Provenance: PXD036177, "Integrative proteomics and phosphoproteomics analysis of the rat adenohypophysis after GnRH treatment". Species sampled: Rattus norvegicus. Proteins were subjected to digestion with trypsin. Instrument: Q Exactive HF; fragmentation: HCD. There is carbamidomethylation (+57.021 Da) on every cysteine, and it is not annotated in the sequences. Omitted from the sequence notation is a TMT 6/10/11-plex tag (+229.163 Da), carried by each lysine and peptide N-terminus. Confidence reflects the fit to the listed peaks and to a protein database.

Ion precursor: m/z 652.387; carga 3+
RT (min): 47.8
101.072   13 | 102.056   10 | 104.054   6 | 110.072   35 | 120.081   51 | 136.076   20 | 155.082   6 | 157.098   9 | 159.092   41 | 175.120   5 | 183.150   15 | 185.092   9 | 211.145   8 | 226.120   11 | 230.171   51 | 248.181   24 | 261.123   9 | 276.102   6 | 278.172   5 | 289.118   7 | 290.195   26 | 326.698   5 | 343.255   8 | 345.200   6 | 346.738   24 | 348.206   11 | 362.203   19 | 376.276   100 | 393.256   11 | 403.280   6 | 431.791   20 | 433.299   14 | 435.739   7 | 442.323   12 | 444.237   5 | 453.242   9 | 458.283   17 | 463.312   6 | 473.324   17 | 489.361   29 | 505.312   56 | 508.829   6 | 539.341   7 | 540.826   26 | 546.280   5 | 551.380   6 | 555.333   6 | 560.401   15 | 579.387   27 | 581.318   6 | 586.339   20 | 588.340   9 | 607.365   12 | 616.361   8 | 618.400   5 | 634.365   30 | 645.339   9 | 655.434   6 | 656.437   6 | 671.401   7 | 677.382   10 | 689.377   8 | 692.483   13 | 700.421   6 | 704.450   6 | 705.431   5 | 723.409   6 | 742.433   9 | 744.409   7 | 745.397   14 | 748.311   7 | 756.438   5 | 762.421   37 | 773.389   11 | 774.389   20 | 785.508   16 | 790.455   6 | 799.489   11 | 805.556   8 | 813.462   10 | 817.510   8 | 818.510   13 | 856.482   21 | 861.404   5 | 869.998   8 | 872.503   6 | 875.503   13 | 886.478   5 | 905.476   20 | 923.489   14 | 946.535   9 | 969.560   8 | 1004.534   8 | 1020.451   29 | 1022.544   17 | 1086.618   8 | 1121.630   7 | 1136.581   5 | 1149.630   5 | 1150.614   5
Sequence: VLHLIGM[Oxidation]ALQEEK
How sure: 99%
Modifications: oxidation on M7
Bonds covered: 11 of 12
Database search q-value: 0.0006
Precursor neutral mass: 1954.139 Da
Order not fixed by the main ion series: V1-L2
Peak labels: [(376.276, "y1+"), (505.312, "y2+"), (634.365, "y3+"), (762.421, "y4+"), (875.503, "y5+"), (946.535, "y6+"), (1150.614, "y8+"), (442.323, "b2+"), (579.387, "b3+"), (290.195, "b3++"), (346.738, "b4++"), (805.556, "b5+"), (403.280, "b5++"), (431.791, "b6++"), (540.826, "b8++"), (790.455, "b12++"), (616.361, "y3-H2O+"), (744.409, "y4-H2O+"), (745.397, "y4-NH3+"), (551.380, "a3+"), (276.102, "internal GM[Oxidation]A"), (101.072, "imm Q"), (102.056, "imm E"), (104.054, "imm M"), (110.072, "imm H"), (230.171, "intact tag")]